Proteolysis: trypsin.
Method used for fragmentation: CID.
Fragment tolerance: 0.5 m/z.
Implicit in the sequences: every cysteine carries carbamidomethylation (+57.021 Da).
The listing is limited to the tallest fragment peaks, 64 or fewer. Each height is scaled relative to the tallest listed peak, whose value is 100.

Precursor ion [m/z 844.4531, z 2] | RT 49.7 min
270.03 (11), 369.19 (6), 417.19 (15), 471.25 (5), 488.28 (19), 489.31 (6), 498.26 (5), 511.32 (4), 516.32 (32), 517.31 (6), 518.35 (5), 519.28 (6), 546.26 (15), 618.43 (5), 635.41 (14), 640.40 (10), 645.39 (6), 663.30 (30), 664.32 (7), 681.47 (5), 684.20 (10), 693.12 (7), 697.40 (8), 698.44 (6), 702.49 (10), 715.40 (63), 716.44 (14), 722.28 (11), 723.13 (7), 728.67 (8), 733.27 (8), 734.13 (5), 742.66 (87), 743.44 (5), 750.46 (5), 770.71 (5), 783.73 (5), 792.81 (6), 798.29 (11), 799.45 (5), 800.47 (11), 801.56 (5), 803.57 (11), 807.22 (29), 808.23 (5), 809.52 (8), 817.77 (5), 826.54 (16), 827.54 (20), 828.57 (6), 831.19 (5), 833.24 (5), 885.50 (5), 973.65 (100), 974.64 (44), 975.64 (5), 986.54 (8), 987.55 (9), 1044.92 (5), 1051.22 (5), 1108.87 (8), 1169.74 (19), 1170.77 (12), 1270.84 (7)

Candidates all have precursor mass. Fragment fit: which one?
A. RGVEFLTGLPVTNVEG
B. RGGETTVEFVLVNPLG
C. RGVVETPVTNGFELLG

Pick A, RGVEFLTGLPVTNVEG. Matched b and y ion counts: 15 for A, 4 for B and 3 for C.

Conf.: confident
Ions assigned: 519.28 (y5), 618.43 (y6), 697.40 (y7-H2O), 702.49 (b6), 715.40 (y7), 716.44 (y7+i), 742.66 (b14(2+)), 803.57 (b7), 807.22 (b15(2+)), 885.50 (y9), 973.65 (b9), 974.64 (b9+i), 986.54 (y10), 1169.74 (b11), 1170.77 (b11+i), 1270.84 (b12)